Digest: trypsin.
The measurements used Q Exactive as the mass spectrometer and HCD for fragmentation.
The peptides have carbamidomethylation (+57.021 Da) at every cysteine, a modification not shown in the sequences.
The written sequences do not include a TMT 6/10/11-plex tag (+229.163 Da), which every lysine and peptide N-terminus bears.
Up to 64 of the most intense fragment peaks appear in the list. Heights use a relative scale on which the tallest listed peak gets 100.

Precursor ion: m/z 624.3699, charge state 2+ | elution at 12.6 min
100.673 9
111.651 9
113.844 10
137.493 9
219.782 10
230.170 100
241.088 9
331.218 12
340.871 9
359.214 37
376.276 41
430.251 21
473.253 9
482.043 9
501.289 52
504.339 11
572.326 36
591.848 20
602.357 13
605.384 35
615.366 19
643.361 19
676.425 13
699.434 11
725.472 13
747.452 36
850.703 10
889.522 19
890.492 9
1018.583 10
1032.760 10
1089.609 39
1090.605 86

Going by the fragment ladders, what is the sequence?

Since the precursor at m/z 624.3699 has charge 2+, its neutral mass is 1246.725 Da.

y series, C-terminal end first, starting from the mass of water plus a proton (19.018):
y1 376.276: +357.258 = K(+229.16)
y2 504.339: +128.063 = Q
y3 605.384: +101.045 = T
y4 676.425: +71.041 = A
y5 747.452: +71.027 = A
The last y ion falls 500.28 short of MH+, which corresponds to a gap that could be D + R, after taking off the terminal +229.16

b series read N-terminus first; origin at a proton (1.007):
b1 359.214: +358.207 = E with the terminal +229.16
b2 430.251: +71.037 = A
b3 501.289: +71.038 = A
b4 572.326: +71.037 = A
b5 643.361: +71.035 = A
From the last b ion up to MH+ less water: 586.36 = residues not identified by this step

Matched peptide: EAAAATQK. Calculated mass: 1246.729 Da.

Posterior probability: 99%
Peak annotations: 376.276: y1, 504.339: y2, 605.384: y3, 676.425: y4, 747.452: y5, 359.214: b1, 430.251: b2, 501.289: b3, 572.326: b4, 643.361: b5, 331.218: a1, 615.366: prec-H2O++, 230.170: intact tag